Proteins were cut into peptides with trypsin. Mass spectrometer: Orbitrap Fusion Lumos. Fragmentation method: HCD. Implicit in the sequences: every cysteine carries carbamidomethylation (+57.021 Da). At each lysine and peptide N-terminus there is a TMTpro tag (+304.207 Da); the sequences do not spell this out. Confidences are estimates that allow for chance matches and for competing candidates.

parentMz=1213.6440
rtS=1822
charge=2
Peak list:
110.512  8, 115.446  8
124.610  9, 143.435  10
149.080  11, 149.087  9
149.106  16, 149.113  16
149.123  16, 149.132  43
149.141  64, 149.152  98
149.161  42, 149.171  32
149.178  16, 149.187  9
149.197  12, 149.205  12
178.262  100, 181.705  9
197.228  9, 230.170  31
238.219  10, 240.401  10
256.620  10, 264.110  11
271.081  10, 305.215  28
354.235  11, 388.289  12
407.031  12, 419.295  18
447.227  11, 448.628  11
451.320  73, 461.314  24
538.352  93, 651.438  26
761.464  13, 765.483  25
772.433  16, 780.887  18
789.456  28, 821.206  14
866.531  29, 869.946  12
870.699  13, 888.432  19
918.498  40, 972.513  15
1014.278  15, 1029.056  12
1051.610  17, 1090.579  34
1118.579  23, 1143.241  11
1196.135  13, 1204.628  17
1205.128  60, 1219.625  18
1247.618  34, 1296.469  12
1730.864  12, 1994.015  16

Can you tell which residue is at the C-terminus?
Lysine (K)

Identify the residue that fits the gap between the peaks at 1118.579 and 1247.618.
Taking the difference yields 129.039, in agreement with glutamate (E), residue mass 129.043.

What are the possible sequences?
RQAEEAEEQANTNLSK
Probability correct: 99%

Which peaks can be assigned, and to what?
538.352 [y2]; 451.320 [y1]; 1205.128 [p-NH3++]; 918.498 [b5]; 1090.579 [a7]; 1247.618 [b8]; 866.531 [y5]; 305.215 [tag ion]; 789.456 [b4]; 651.438 [y3]; 765.483 [y4]; 461.314 [b1]; 1118.579 [b7]; 888.432 [b13++]; 1219.625 [a8]; 780.887 [b11++]; 1051.610 [y7]; 1204.628 [p-H2O++]; 772.433 [b4-NH3]; 972.513 [b6-NH3]; 761.464 [a4]